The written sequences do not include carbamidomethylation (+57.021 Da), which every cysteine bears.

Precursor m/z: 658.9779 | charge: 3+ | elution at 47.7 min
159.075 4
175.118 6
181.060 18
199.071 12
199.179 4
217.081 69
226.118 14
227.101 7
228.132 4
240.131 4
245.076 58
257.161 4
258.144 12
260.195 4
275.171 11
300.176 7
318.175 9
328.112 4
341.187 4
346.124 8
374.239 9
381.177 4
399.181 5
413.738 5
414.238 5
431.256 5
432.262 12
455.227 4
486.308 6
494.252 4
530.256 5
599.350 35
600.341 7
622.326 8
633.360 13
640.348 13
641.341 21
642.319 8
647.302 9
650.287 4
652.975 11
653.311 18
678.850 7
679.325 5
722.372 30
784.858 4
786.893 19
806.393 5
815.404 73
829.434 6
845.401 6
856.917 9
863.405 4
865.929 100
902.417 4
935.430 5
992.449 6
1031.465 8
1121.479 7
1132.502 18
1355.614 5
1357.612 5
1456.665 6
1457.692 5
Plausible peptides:
* DETGESLREETEPQVQK (high, 99%)
Mass error: -3.0 ppm
Backbone bonds with an ion: 9 of 16
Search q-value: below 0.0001
From protein: tRNA (guanine(6)-N(2))-methyltransferase THUMP3 (Thumpd3, A0A8C2QP91)
Position in protein: 210-226
Taxon: Cricetulus griseus
Observed mass: 1973.912 Da
Residues whose order the peaks leave open: D1-E2, L7-E10, T11-E12, P13-Q14, Q16-K17
Ion assignments: y15++ at 865.929, y14++ at 815.404, a2 at 217.081, b2 at 245.076, y5 at 599.350, y12++ at 722.372, y13++ at 786.893, precursor-H2O+++ iso1 at 653.311, PQ internal at 226.118, y2-NH3 at 258.144, y2 at 275.171, precursor-H2O+++ at 652.975, y15-H2O++ at 856.917, y3 at 374.239, b3 at 346.124, y11++ at 678.850, EP internal at 227.101, y5++ at 300.176, y7 at 829.434, y14-H2O++ at 806.393, y2-H2O at 257.161, TG internal at 159.075, QV internal at 228.132, b3-H2O at 328.112

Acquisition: In terms of species, the sample is from Cricetulus griseus. The study asks how lowering culture temperature changes the proteome of a monoclonal antibody-producing CHO-K1 cell line. Shake-flask cultures were grown at 37 °C, and after 48 h some flasks were shifted to 31 °C while the others stayed at 37 °C. Cells were sampled for label-free LC-MS/MS proteomics. Conditions of this sample: strain: CHO-K1 (monoclonal antibody producing); material: cells; medium: SFM-II; treatment: temperature shift to 31 °C. The proteins were cleaved with trypsin. Instrument = Orbitrap Eclipse; fragmentation = HCD.